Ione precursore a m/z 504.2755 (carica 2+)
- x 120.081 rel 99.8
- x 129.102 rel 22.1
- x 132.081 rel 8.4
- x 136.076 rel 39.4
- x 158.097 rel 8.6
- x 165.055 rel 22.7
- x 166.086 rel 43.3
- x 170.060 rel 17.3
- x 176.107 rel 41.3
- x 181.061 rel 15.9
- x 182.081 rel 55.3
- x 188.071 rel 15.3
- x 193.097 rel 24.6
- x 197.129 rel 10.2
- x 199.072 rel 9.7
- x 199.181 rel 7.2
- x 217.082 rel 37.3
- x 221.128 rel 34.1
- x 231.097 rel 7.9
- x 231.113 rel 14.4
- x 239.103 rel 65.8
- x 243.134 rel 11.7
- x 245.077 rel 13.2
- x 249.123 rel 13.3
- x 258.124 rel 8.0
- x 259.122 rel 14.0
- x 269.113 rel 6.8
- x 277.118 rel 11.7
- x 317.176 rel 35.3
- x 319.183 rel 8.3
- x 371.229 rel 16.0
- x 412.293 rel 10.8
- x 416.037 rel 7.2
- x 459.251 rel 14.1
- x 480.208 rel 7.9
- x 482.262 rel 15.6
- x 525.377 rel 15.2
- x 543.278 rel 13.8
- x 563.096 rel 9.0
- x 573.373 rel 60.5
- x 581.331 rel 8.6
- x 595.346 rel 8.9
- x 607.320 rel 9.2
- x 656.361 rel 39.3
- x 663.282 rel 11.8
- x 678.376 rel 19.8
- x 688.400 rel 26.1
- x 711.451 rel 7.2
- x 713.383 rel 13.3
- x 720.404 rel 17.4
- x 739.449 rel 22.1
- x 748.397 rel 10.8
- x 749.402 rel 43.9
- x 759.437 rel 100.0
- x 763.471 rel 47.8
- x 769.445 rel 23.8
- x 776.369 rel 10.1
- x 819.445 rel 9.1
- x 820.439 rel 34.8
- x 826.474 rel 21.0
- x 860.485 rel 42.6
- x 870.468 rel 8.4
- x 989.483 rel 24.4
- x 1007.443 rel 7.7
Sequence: DEGKLLIGY
ID confidence: 0.99
Mods: none; Molecular formula: C46H74N10O15; Calculated mass: 1006.5335 Da; Error: +2.9 ppm; Intensity explained: 25%; Bond coverage: 5 of 8; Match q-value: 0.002; Source protein: Syntaxin-binding protein 5-like (STXBP5L, Q9Y2K9); Location: 220-228; Precursor neutral mass: 1006.536 Da; Residues whose order the peaks leave open: D1-E2, G3-L5
Marked peaks:
- x 120.081 rel 99.8 ann none
- x 129.102 rel 22.1 ann none
- x 132.081 rel 8.4 ann none
- x 136.076 rel 39.4 ann imm. Y
- x 158.097 rel 8.6 ann none
- x 165.055 rel 22.7 ann none
- x 166.086 rel 43.3 ann none
- x 170.060 rel 17.3 ann none
- x 176.107 rel 41.3 ann none
- x 181.061 rel 15.9 ann none
- x 182.081 rel 55.3 ann y(1)
- x 188.071 rel 15.3 ann none
- x 193.097 rel 24.6 ann none
- x 197.129 rel 10.2 ann none
- x 199.072 rel 9.7 ann none
- x 199.181 rel 7.2 ann none
- x 217.082 rel 37.3 ann a(2)
- x 221.128 rel 34.1 ann none
- x 231.097 rel 7.9 ann none
- x 231.113 rel 14.4 ann none
- x 239.103 rel 65.8 ann y(2)
- x 243.134 rel 11.7 ann none
- x 245.077 rel 13.2 ann b(2)
- x 249.123 rel 13.3 ann none
- x 258.124 rel 8.0 ann none
- x 259.122 rel 14.0 ann none
- x 269.113 rel 6.8 ann none
- x 277.118 rel 11.7 ann none
- x 317.176 rel 35.3 ann none
- x 319.183 rel 8.3 ann none
- x 371.229 rel 16.0 ann none
- x 412.293 rel 10.8 ann int GKLL
- x 416.037 rel 7.2 ann none
- x 459.251 rel 14.1 ann none
- x 480.208 rel 7.9 ann none
- x 482.262 rel 15.6 ann none
- x 525.377 rel 15.2 ann none
- x 543.278 rel 13.8 ann b(5)
- x 563.096 rel 9.0 ann none
- x 573.373 rel 60.5 ann none
- x 581.331 rel 8.6 ann none
- x 595.346 rel 8.9 ann none
- x 607.320 rel 9.2 ann none
- x 656.361 rel 39.3 ann b(6)
- x 663.282 rel 11.8 ann none
- x 678.376 rel 19.8 ann none
- x 688.400 rel 26.1 ann none
- x 711.451 rel 7.2 ann none
- x 713.383 rel 13.3 ann none
- x 720.404 rel 17.4 ann none
- x 739.449 rel 22.1 ann none
- x 748.397 rel 10.8 ann none
- x 749.402 rel 43.9 ann none
- x 759.437 rel 100.0 ann none
- x 763.471 rel 47.8 ann y(7)
- x 769.445 rel 23.8 ann b(7)
- x 776.369 rel 10.1 ann none
- x 819.445 rel 9.1 ann none
- x 820.439 rel 34.8 ann none
- x 826.474 rel 21.0 ann b(8)
- x 860.485 rel 42.6 ann none
- x 870.468 rel 8.4 ann none
- x 989.483 rel 24.4 ann none
- x 1007.443 rel 7.7 ann none

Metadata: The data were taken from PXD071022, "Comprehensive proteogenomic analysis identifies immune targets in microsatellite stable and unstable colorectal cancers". The analysed material came from Homo sapiens. Recorded for this sample: material: primary tumor tissue (large intestine); clinical group: colorectal adenocarcinoma; extract: HLA class I peptides (W6/32 immunoprecipitation). Keep in mind that nobody digested this sample with a protease before measuring it. Source instrument: Orbitrap Ascend.